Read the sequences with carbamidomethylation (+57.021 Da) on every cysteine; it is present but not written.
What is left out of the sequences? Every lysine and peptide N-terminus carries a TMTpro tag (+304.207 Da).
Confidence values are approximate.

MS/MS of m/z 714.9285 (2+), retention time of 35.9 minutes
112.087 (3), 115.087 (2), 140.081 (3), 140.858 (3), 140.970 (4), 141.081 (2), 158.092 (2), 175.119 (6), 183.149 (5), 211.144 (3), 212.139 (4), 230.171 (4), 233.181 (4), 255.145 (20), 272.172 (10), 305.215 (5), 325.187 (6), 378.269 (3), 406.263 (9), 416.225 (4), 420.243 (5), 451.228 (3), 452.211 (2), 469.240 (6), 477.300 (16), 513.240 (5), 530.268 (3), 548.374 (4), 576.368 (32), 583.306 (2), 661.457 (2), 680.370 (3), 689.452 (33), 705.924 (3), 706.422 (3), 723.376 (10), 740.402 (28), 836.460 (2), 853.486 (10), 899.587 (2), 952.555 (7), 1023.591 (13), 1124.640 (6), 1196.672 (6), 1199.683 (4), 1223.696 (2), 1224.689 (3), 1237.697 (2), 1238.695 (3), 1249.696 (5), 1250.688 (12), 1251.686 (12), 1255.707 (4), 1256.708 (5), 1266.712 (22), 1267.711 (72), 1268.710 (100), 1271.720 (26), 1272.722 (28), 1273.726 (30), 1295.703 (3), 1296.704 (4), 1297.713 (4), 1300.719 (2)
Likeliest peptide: TAVIPINGSPR
Confidence in the match: very high, 99%
Formula: C57[13C]7H110N16[15N]2O18 | Theoretical neutral mass: 1427.8421 Da | Mass error: +0.2 ppm | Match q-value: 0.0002 | Taxon: Homo sapiens | Stretches of unproven order: P5-I6, G8-S9
Assignments:
112.087 3 immonium R-NH3
115.087 2 unknown
140.081 3 unknown
140.858 3 unknown
140.970 4 unknown
141.081 2 unknown
158.092 2 y1-NH3
175.119 6 y1
183.149 5 unknown
211.144 3 unknown
212.139 4 unknown
230.171 4 unknown
233.181 4 unknown
255.145 20 y2-NH3
272.172 10 y2
305.215 5 tag ion
325.187 6 internal PIN
378.269 3 a1
406.263 9 b1
416.225 4 y4
420.243 5 unknown
451.228 3 unknown
452.211 2 unknown
469.240 6 internal PINGS
477.300 16 b2
513.240 5 y5-NH3
530.268 3 y5
548.374 4 a3
576.368 32 b3
583.306 2 unknown
661.457 2 a4
680.370 3 unknown
689.452 33 b4
705.924 3 prec-H2O++
706.422 3 prec-H2O++ isotope
723.376 10 y7-NH3
740.402 28 y7
836.460 2 y8-NH3
853.486 10 y8
899.587 2 b6
952.555 7 y9
1023.591 13 y10
1124.640 6 unknown
1196.672 6 unknown
1199.683 4 unknown
1223.696 2 unknown
1224.689 3 unknown
1237.697 2 unknown
1238.695 3 unknown
1249.696 5 unknown
1250.688 12 unknown
1251.686 12 unknown
1255.707 4 unknown
1256.708 5 unknown
1266.712 22 unknown
1267.711 72 unknown
1268.710 100 unknown
1271.720 26 unknown
1272.722 28 unknown
1273.726 30 unknown
1295.703 3 unknown
1296.704 4 unknown
1297.713 4 unknown
1300.719 2 unknown

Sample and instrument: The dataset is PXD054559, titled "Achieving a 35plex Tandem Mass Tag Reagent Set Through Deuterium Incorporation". Derived from Homo sapiens. Recorded for this sample: material: cells. The proteins underwent trypsin digestion. Fragmentation | HCD.